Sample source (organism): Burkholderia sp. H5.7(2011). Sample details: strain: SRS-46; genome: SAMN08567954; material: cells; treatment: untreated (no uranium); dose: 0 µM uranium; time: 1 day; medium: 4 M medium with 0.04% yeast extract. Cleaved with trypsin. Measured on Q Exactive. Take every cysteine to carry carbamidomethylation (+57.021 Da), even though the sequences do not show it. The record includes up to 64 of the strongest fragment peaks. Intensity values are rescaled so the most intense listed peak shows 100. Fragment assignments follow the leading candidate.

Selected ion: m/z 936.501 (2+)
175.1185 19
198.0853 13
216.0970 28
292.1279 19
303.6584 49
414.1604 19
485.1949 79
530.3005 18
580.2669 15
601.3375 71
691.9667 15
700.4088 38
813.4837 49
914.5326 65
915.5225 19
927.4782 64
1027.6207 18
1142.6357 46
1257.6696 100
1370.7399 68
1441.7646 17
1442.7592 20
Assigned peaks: 1257.6696 y11+, 485.1949 b5-NH3+, 601.3375 y5+, 1370.7399 y12+, 914.5326 y8+, 927.4782 precursor-H2O++, 813.4837 y7+, 1142.6357 y10+, 700.4088 y6+, 216.0970 b2+, 1442.7592 y13+ isotope, 175.1185 y1+, 414.1604 b4-NH3+, 1027.6207 y9+, 530.3005 y4+, 1441.7646 y13+, 198.0853 b2-H2O+
Peptide call: QSSQAIDDLTLVANQLR (99%)
Mods: none